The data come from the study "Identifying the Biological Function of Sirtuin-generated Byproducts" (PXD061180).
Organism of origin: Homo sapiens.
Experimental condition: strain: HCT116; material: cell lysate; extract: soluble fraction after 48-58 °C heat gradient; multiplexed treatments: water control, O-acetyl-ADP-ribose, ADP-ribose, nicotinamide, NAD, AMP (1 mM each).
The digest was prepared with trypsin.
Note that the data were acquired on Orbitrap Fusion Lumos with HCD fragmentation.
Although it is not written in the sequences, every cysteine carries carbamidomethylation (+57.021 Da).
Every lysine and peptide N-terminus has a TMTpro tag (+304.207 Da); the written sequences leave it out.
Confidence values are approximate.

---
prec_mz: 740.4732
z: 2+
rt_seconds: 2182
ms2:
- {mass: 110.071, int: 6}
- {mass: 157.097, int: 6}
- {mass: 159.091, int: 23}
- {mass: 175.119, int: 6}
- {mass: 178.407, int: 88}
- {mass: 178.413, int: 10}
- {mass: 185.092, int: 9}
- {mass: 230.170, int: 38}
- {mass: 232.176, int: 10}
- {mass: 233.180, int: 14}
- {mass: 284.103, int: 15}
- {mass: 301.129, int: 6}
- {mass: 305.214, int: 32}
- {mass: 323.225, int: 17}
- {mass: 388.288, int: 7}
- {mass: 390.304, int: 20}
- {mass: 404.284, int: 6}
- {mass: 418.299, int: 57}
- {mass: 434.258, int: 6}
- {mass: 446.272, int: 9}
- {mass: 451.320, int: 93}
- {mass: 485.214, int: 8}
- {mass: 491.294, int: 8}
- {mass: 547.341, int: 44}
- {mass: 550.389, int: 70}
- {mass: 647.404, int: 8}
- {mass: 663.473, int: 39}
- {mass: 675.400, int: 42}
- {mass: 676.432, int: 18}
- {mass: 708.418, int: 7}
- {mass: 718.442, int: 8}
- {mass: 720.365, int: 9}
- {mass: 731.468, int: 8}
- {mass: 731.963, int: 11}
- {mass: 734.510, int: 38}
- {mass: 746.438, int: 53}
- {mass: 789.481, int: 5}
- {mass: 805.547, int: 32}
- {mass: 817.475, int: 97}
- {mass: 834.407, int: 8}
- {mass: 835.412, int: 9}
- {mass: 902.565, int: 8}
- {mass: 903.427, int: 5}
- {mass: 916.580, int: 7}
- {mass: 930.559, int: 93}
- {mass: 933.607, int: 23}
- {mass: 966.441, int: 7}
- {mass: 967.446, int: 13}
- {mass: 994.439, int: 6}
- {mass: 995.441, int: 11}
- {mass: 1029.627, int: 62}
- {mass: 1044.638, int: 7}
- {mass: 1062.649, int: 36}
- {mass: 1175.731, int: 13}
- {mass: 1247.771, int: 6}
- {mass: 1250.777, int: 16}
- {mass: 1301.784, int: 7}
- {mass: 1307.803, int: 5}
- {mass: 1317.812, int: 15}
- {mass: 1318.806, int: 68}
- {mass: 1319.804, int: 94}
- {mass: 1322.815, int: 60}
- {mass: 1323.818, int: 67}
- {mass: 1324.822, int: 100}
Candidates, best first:
#1 LEQAAIVK, 99%
Mods: only the fixed ones
Formula: C55[13C]14H120N12[15N]4O18
Monoisotopic mass: 1478.9318 Da
Mass error: +0.1 ppm
Share of listed intensity explained: 52%
Bonds covered: 7 of 7
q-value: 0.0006
Taxon: Homo sapiens
Precursor neutral mass: 1478.932 Da
Stretches of unproven order: none
Peaks accounted for:
ion	m/z
tag ion	305.214
a1+	390.304
b1+	418.299
y1+	451.320
b2+	547.341
y2+	550.389
a3+	647.404
y3+	663.473
b3+	675.400
a4+	718.442
prec-H2O++	731.468
prec-NH3++	731.963
y4+	734.510
b4+	746.438
a5+	789.481
y5+	805.547
b5+	817.475
a6+	902.565
y6-NH3+	916.580
b6+	930.559
y6+	933.607
b7+	1029.627
y7-H2O+	1044.638
y7+	1062.649